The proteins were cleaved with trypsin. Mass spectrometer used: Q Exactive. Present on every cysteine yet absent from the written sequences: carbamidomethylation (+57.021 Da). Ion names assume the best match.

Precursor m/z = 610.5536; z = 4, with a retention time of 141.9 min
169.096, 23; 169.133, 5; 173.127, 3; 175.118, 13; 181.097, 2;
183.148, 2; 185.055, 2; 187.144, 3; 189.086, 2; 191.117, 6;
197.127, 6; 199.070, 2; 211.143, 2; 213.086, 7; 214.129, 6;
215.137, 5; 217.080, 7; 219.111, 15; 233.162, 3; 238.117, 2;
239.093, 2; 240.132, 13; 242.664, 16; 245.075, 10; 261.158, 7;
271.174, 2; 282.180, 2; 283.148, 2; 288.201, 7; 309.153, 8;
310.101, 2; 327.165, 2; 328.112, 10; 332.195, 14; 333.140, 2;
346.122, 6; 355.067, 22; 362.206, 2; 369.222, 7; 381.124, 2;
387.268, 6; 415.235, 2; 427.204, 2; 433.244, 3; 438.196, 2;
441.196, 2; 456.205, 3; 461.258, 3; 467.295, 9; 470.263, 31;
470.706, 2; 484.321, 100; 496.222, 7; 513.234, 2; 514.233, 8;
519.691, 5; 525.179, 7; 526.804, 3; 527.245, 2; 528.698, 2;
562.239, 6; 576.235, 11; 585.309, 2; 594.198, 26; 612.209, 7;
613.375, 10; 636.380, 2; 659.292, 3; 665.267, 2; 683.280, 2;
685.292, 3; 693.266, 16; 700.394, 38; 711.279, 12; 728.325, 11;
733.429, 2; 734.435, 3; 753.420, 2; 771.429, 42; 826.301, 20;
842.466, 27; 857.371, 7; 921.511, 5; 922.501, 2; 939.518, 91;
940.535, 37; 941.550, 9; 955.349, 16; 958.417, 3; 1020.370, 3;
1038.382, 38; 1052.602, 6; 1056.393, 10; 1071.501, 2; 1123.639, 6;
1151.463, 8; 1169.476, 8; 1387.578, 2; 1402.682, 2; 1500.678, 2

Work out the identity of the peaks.
175.118 (y1 +R), 288.201 (y2 +I), 387.268 (y3 +V), 484.321 (y4 +P), 242.664 (y4 2+), 700.394 (y6 +SE), 771.429 (y7 +A), 842.466 (y8 +A), 939.518 (y9 +P), 470.263 (y9 2+), 1052.602 (y10 +L), 526.804 (y10 2+), 1123.639 (y11 +A), 214.129 (b2 +RG), 381.124 (b3 +S(+79.97)), 525.179 (b5 +SG), 612.209 (b6 +S), 711.279 (b7 +V), 826.301 (b8 +D), 955.349 (b9 +E), 1056.393 (b10 +T), 528.698 (b10 2+), 1169.476 (b11 +L), 1387.578 (b13 +FA), 271.174 (y2-NH3), 467.295 (y4-NH3), 753.420 (y7-H2O), 921.511 (y9-H2O), 922.501 (y9-NH3), 461.258 (y9-H2O 2+), 283.148 (b3-H3PO4), 427.204 (b5-H3PO4), 514.233 (b6-H3PO4), 594.198 (b6-H2O), 693.266 (b7-H2O), 728.325 (b8-H3PO4), 857.371 (b9-H3PO4), 958.417 (b10-H3PO4), 1038.382 (b10-H2O), 519.691 (b10-H2O 2+), 1071.501 (b11-H3PO4), 1151.463 (b11-H2O), 576.235 (b11-H2O 2+), 685.292 (b13-H2O 2+), 1402.682 (b14-H3PO4), 683.280 (a7), 169.096 (int PA), 169.133 (int PV-CO), 183.148 (int LP-CO), 187.144 (int TL-CO), 189.086 (int SE-CO), 191.117 (int FA-CO), 197.127 (int PV), 199.070 (int SE-H2O), 211.143 (int LP), 215.137 (int TL), 217.080 (int SE), 219.111 (int FA), 233.162 (int LF-CO), 240.132 (int PAA), 245.075 (int DE), 261.158 (int LF), 282.180 (int ALP), 327.165 (int PAAS), 328.112 (int DET-H2O), 332.195 (int LFA), 346.122 (int DET), 362.206 (int TLF), 433.244 (int TLFA), 456.205 (int PAASE)

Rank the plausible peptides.
#1 RGS(+79.97)SGSVDETLFALPAASEPVIR | 0.85
#2 RGSS(+79.97)GSVDETLFALPAASEPVIR | 0.15